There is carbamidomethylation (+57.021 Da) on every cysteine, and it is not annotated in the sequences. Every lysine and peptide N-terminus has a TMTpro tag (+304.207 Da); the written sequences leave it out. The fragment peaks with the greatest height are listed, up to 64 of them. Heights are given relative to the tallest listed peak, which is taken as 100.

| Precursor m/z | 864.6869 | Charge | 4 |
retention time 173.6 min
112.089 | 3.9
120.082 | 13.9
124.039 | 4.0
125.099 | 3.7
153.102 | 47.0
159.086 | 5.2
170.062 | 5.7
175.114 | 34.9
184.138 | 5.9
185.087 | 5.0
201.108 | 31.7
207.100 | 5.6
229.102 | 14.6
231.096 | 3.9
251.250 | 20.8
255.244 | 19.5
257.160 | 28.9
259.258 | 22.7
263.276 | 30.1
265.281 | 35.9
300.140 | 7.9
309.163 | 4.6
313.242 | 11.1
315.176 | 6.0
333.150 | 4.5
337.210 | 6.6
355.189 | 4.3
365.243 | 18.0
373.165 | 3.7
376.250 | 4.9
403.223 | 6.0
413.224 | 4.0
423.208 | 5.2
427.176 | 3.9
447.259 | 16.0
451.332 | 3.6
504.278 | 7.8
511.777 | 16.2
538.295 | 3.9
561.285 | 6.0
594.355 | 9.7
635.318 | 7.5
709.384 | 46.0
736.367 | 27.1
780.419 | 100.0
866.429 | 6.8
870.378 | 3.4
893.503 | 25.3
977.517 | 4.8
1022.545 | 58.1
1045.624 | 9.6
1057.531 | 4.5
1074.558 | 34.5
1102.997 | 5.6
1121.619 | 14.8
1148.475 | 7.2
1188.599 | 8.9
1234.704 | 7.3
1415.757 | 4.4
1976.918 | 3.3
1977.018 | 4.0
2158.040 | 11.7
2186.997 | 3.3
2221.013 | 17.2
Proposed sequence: AFADALEVIPMALSENSGM(+15.99)NPIQTMTEVR - 0.70; alternatively AFADALEVIPM(+15.99)ALSENSGMNPIQTMTEVR - 0.30
The doubt is over which residue is modified.
Protein's organism: Cricetulus griseus | Observed mass: 3454.718 Da
Explained peaks, taking the likeliest candidate:
immonium F 120.08
internal-PM 229.10
internal-TE 231.10
y2-NH3 257.16
b1 376.25
y3 403.22
internal-IPMA 413.22
y4 504.28
b3 594.36
y5 635.32
b4 709.38
y6 736.37
b5 780.42
b6 893.50
y8 977.52
b7 1022.55
y9-NH3 1057.53
y9 1074.56
y20-NH3++ 1103.00
b8 1121.62
y10 1188.60
b9 1234.70
y18-NH3 1976.92
b16 1977.02

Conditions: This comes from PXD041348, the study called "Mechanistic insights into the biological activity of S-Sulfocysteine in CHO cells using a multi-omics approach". Species sampled: Cricetulus griseus. Conditions of this sample: run type: fraction series; strain: CHO-K1 GS; material: cells; extract: tryptic peptides, high pH reversed-phase fraction; fraction: fraction 3. The protease here was trypsin. Instrument used: timsTOF Pro.